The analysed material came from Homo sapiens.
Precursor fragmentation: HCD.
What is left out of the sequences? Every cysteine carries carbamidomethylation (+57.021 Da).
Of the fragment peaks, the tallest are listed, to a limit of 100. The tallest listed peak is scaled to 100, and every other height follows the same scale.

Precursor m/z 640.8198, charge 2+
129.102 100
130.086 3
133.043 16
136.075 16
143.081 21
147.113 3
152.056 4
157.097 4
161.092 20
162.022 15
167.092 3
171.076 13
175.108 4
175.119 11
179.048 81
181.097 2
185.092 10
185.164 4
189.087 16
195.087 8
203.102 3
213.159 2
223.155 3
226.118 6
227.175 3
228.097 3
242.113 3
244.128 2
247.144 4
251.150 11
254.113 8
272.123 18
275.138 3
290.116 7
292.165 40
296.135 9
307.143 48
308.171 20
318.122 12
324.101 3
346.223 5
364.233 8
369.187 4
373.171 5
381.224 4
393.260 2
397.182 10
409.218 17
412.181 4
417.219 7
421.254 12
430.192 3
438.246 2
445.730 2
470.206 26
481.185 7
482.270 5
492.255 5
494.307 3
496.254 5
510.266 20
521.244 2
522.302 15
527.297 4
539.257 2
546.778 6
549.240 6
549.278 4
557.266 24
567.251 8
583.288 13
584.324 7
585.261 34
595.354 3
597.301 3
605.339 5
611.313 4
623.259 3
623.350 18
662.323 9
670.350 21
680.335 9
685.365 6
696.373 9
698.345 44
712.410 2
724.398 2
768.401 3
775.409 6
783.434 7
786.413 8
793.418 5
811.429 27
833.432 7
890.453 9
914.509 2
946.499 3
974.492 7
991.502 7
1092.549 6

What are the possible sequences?
STTTGHLIYKC - 99%

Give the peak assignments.
179.048 y1; 307.143 y2; 470.206 y3; 583.288 y4; 696.373 y5; 833.432 y6; 417.219 y6^2+; 890.453 y7; 445.730 y7^2+; 991.502 y8; 496.254 y8^2+; 1092.549 y9; 546.778 y9^2+; 597.301 y10^2+; 189.087 b2; 585.261 b6; 698.345 b7; 811.429 b8; 974.492 b9; 290.116 y2-NH3; 171.076 b2-H2O; 272.123 b3-H2O; 373.171 b4-H2O; 430.192 b5-H2O; 567.251 b6-H2O; 680.335 b7-H2O; 793.418 b8-H2O; 161.092 a2; 557.266 a6; 670.350 a7; 783.434 a8; 946.499 a9; 167.092 int. GH-CO; 175.108 int. TT-CO; 185.092 int. TT-H2O; 195.087 int. GH; 203.102 int. TT; 223.155 int. HL-CO; 227.175 int. LI; 251.150 int. HL; 292.165 int. YK; 296.135 int. TGH; 308.171 int. GHL; 364.233 int. HLI; 397.182 int. TTGH; 409.218 int. TGHL; 421.254 int. GHLI; 527.297 int. HLIY; 133.043 imm(C(cam)); 136.075 imm(Y)

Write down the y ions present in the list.
y1, y2, y3, y4, y5, y6, y7, y8, y9 and y10.

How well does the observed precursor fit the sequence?
The expected m/z is 640.8188, making the error +1.5 ppm.

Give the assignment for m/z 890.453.
The peak at m/z 890.453 is y7: the last 7 residues (GHLIYKC), charge 1+.